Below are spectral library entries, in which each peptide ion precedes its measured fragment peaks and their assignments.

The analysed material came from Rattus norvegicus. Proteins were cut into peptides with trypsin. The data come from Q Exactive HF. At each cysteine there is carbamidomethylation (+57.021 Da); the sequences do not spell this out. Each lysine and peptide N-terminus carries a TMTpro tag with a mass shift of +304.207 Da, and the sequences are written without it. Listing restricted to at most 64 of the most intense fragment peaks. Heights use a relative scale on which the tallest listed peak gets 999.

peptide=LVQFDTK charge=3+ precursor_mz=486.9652
117.102 11
120.081 760 immonium F
144.065 18
171.076 13
189.087 29 internal-DT-CO
194.647 12
217.082 28 internal-DT
217.097 17
228.134 24 internal-VQ
230.129 11
230.170 60
231.113 81
232.177 11
233.180 26
235.108 33 internal-FD-CO
248.139 13
259.108 38
263.103 67 internal-FD
304.230 11
305.214 149 whole tag
373.150 25
374.135 15
388.288 43
390.304 163 a1
391.161 12 internal-QFD
417.295 42
418.298 999 b1
450.317 17
451.320 435 y1
452.282 36
461.304 15
477.299 28
489.372 82 a2
491.315 14
516.361 30
517.367 882 b2
534.357 47 y2-H2O
534.393 100
551.365 18
552.367 450 y2
562.352 48
565.367 39
603.378 36
617.431 67 a3
644.423 22
645.425 506 b3
649.384 220 y3-H2O
666.391 11
667.395 275 y3
702.390 11
747.473 21
764.498 14 a4
775.467 13 b4-NH3
792.494 19 b4
793.482 12
796.452 84 y4-H2O
814.463 141 y4
831.431 11
890.493 19 b5-NH3
907.518 31 b5
924.510 18 y5-H2O
Estimated probability: 0.99

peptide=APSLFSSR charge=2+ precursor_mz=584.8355
110.071 279
112.087 23 immonium R-NH3
115.087 32
120.081 148 immonium F
136.076 38
158.092 37 y1-NH3
169.133 27
175.119 109 y1
185.092 19
230.170 69
233.180 31
245.124 23 y2-NH3
280.166 22
298.176 31
305.215 100 whole tag
318.706 40
323.225 94
332.157 21 y3-NH3
348.257 55 a1
376.252 117 b1
388.288 35
417.250 22
418.299 36
440.283 67
445.243 18
451.320 157
468.278 22
496.250 19 y4
542.326 19 b3-H2O
560.337 58 b3
564.404 25
567.310 28
569.324 36
575.830 23 prec-H2O^2
637.407 110
638.381 28
645.427 19 a4
673.421 98 b4
695.370 59
724.440 50
734.425 36
753.438 38
769.423 20
776.394 59 y7-NH3
793.421 170 y7
808.452 42
820.491 33 b5
864.460 19
936.492 37
939.504 46
965.627 33
967.532 21
978.514 23
990.509 98
993.519 27
994.519 30
995.527 31
996.525 74
1008.530 865
1013.546 999
1037.529 108
1042.544 32
1168.665 656 prec
1305.766 30
Estimated probability: 0.99

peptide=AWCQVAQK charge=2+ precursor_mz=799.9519
110.071 25
120.081 23
138.055 36
204.087 24
230.170 135
232.177 34
233.180 60
289.095 22
305.214 158 whole tag
323.225 72
348.257 90 a1
376.252 343 b1
388.163 19 internal-CQV
388.288 62
451.320 295 y1
475.176 23 internal-WCQ
522.357 41
534.336 52 a2
562.327 129 b2
579.379 166 y2
631.351 28
636.401 26
650.416 373 y3
694.367 22 a3
695.368 37
722.362 47 b3
723.363 97
740.389 33
749.485 156 y4
759.412 37
790.357 20
791.946 19
792.442 55
822.425 21 a4
823.427 62
850.420 96 b4
851.421 297
860.519 39 y5-NH3
877.542 30 y5
878.545 55
922.495 81
934.545 30
949.489 63 b5
950.492 144
951.491 156
1021.527 247
1038.571 163
1064.517 21
1069.535 34
1141.569 31
1149.585 140
1167.598 39
1215.617 32
1224.655 144
1295.691 77
1367.724 25
1370.736 75
1422.738 49
1426.755 120
1439.762 505
1443.777 896
1600.901 999
2239.156 29
2243.169 65
Estimated probability: 0.99

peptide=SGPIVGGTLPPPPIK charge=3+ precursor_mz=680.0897
110.071 249
120.081 178
136.076 105
167.118 72 internal-PP-CO
183.149 88
195.113 117 internal-PP
198.087 75
230.170 162
233.180 83
270.160 63
297.156 85
305.215 237 whole tag
323.225 194
331.232 92 y3^2
388.288 162
392.247 115 b1
418.299 101
420.242 115
428.285 158 y5^2
449.269 195 b2
451.320 699 y1
476.811 143 y6^2
482.817 70
532.342 70
546.321 109 b3
548.373 105
564.404 295 y2
631.411 155 a4
659.406 999 b4
661.459 515 y3
667.395 75
758.474 114 b5
758.510 763 y4
758.517 364
763.380 125
815.497 105 b6
820.433 99
855.563 158 y5
856.565 671
873.520 145
946.574 73
952.616 115 y6
953.619 750
955.558 107 b8-H2O
956.557 301
964.543 67
965.628 464
973.564 99 b8
974.568 298
1004.532 80
1059.659 86
1069.647 88
1087.654 195
1149.713 62 y8-NH3
1235.760 68
1263.753 559 y10-NH3
1348.846 177
1376.839 487
1461.943 65
1489.924 291
1614.719 86
1882.014 195
1886.022 177
2042.152 70
Estimated probability: 0.99